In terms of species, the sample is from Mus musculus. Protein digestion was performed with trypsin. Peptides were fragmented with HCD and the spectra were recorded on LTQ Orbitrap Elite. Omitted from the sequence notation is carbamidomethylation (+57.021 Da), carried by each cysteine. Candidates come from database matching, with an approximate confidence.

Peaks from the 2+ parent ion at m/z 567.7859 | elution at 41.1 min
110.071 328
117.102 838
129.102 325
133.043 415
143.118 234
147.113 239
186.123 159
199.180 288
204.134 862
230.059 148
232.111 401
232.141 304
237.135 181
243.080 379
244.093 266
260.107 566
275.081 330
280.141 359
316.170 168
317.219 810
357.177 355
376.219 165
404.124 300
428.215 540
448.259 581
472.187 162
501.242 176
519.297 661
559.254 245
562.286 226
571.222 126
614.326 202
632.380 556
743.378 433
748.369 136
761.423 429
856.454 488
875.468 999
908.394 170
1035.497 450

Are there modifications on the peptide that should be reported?
No modifications to list.

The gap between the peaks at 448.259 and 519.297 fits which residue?
A residue mass of 71.037, that of alanine (A), matches the observed gap of 71.038.

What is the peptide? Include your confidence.
- VCNELAMLGK - 0.99

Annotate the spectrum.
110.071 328 ?
117.102 838 ?
129.102 325 y1-H2O
133.043 415 C(cam) immonium
143.118 234 ?
147.113 239 y1
186.123 159 y2-H2O
199.180 288 ?
204.134 862 y2
230.059 148 ?
232.111 401 a2
232.141 304 ?
237.135 181 ?
243.080 379 ?
244.093 266 int NE
260.107 566 b2
275.081 330 int CN
280.141 359 ?
316.170 168 int LAM
317.219 810 y3
357.177 355 int NEL
376.219 165 ?
404.124 300 int CNE
428.215 540 int NELA
448.259 581 y4
472.187 162 ?
501.242 176 ?
519.297 661 y5
559.254 245 ?
562.286 226 ?
571.222 126 ?
614.326 202 ?
632.380 556 y6
743.378 433 ?
748.369 136 ?
761.423 429 y7
856.454 488 ?
875.468 999 y8
908.394 170 ?
1035.497 450 y9

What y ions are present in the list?
y1, y2, y3, y4, y5, y6, y7, y8 and y9.

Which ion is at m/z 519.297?
You are looking at y5 at m/z 519.297, which corresponds to the last 5 residues (AMLGK), charge 1+.

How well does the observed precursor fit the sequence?
The expected m/z is 567.7859, making the error 0.0 ppm.

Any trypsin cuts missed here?
No missed cleavages.